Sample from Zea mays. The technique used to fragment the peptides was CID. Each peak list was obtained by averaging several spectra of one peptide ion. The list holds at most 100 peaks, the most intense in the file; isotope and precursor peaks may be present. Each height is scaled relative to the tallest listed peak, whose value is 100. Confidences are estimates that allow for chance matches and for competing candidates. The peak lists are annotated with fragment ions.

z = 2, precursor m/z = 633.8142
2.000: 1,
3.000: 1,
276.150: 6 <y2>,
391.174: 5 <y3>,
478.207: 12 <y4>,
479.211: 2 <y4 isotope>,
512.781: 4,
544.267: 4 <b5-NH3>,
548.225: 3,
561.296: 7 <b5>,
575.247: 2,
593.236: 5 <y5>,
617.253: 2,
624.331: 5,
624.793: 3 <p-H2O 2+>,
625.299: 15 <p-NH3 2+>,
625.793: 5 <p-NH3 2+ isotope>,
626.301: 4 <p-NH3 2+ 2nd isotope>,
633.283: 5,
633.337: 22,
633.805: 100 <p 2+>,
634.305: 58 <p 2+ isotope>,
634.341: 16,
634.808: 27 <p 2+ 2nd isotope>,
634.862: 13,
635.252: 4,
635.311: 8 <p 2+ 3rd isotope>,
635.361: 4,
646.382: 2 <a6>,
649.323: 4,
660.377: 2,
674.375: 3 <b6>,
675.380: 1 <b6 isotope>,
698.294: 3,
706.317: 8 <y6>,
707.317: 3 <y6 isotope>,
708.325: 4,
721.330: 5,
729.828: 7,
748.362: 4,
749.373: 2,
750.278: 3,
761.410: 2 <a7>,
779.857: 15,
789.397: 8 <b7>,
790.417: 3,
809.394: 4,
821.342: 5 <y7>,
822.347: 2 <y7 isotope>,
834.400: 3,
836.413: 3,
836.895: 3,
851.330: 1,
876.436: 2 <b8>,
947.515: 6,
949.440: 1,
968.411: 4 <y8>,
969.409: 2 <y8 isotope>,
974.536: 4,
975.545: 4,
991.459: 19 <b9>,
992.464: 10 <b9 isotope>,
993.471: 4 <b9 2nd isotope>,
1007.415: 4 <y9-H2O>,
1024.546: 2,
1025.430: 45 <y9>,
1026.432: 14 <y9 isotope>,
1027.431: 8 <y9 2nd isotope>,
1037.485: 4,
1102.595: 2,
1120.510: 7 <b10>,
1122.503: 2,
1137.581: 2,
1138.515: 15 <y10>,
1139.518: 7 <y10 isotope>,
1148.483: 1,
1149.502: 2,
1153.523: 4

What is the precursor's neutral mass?
1265.614 Da = 2 × (m/z − 1.00728).

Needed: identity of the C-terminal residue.
The residue is lysine (K).

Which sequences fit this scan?
KIGFDLDSDEK - 0.99